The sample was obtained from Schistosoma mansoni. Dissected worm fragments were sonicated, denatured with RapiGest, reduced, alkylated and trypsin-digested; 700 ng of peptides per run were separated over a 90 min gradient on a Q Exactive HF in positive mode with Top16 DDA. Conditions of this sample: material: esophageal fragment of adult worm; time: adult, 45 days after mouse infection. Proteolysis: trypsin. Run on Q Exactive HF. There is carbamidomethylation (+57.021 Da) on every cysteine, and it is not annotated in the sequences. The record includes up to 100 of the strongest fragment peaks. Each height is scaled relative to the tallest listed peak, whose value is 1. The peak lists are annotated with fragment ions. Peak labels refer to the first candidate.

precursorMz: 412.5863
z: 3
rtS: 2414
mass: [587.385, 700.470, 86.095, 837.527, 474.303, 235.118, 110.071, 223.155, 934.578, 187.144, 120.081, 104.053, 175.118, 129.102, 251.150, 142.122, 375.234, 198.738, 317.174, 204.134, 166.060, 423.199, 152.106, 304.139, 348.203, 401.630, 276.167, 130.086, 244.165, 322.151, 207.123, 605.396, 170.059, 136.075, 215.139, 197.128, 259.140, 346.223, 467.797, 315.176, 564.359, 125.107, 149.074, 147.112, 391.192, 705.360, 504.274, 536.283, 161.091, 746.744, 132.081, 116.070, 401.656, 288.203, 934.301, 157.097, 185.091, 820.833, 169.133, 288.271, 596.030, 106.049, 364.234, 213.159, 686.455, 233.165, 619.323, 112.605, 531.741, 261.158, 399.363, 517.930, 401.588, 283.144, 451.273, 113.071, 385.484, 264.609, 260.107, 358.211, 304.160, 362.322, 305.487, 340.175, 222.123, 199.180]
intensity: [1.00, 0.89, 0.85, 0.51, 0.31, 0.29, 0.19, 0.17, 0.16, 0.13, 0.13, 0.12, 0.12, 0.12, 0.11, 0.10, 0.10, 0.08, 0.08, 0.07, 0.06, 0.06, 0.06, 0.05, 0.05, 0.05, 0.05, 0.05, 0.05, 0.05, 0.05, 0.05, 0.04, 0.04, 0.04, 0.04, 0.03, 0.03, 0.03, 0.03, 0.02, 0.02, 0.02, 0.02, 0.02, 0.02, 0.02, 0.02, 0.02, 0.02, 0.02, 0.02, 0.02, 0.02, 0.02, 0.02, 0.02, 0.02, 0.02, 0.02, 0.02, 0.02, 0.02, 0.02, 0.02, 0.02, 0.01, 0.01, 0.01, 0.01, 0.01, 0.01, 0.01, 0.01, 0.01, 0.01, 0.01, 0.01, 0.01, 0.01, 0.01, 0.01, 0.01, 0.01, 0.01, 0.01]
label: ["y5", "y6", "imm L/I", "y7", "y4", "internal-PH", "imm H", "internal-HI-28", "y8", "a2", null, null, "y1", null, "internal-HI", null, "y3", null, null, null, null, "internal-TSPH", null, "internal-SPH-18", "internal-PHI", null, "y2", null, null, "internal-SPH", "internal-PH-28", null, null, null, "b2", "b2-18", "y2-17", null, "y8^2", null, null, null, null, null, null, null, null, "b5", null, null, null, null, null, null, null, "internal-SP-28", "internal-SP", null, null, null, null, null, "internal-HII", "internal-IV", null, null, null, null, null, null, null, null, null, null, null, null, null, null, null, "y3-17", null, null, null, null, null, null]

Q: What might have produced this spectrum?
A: LTSPHIIVVTR (99%)

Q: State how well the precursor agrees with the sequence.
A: Error -2.2 ppm vs. calculated m/z 412.5872.